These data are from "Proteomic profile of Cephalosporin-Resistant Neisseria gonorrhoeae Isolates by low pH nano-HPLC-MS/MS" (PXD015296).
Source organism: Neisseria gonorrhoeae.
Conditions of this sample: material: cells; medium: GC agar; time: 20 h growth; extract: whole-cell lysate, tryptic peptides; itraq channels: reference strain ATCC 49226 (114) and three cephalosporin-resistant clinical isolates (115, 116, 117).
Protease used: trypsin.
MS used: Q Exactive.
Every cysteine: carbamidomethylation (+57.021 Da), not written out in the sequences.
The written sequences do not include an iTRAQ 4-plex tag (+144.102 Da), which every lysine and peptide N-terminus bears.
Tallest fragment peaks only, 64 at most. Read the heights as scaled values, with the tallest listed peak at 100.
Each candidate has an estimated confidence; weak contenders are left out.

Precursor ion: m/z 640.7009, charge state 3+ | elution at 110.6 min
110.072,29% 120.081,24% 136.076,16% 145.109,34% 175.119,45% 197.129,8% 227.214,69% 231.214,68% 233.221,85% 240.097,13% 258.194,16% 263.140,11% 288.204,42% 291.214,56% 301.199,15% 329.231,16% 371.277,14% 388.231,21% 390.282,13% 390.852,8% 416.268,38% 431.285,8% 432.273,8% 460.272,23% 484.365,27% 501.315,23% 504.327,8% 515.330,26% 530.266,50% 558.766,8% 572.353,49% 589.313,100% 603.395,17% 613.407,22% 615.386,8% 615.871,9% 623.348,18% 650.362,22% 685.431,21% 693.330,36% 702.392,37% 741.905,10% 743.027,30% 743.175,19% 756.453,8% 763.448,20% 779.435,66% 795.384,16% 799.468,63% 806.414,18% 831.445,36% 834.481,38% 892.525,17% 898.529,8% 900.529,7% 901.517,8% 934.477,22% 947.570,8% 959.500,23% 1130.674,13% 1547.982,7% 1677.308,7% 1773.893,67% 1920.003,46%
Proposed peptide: NVGDYLQVGQVVNVK
Confidence: probable, 90%
Monoisotopic mass: 1919.0720 Da
Precursor mass error: +4.6 ppm
Bond coverage: 8 of 14
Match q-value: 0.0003
Source protein: Polyribonucleotide nucleotidyltransferase (pnp, Q5F9Q7)
Species: Neisseria gonorrhoeae
Stretches of unproven order: N1-D4, V8-V11
Fragment annotation: 136.08: immonium Y | 145.11: intact tag | 291.21: y1 | 390.28: y2 | 504.33: y3 | 530.27: b4 | 603.40: y4 | 685.43: y5-NH3 | 693.33: b5 | 806.41: b6 | 934.48: b7